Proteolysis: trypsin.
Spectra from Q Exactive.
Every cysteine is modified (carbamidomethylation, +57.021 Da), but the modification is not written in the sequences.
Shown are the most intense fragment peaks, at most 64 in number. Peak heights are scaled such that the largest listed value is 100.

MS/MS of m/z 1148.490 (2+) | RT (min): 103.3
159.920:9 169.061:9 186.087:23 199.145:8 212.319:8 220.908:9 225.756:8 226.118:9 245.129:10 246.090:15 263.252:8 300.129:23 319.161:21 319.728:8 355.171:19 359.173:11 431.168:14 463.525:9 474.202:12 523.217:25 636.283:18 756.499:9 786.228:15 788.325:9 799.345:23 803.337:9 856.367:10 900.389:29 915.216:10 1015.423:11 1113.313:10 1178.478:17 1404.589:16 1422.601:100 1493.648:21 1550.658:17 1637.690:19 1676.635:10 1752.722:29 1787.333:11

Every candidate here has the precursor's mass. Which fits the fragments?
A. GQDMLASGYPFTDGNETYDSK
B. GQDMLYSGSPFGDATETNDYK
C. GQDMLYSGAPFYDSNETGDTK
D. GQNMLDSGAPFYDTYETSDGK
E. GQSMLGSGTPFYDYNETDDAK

D; GQNMLDSGAPFYDTYETSDGK. Series b and y, matched ions: 2 for A, 1 for B, 1 for C, 15 for D and 1 for E.

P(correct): 99%
Fragment ions: 319.161 is y(3) | 636.283 is y(6) | 799.345 is y(7) | 900.389 is y(8) | 1015.423 is y(9) | 1178.478 is y(10) | 1422.601 is y(12) | 1493.648 is y(13) | 1550.658 is y(14) | 1637.690 is y(15) | 1752.722 is y(16) | 186.087 is b(2) | 300.129 is b(3) | 431.168 is b(4) | 803.337 is b(8) | 1404.589 is y(12)-H2O | 169.061 is b(2)-NH3 | 856.367 is b(9)-H2O | 226.118 is internal GAP | 245.129 is internal ML | 246.090 is internal NM | 359.173 is internal NML | 474.202 is internal NMLD | 523.217 is internal PFYD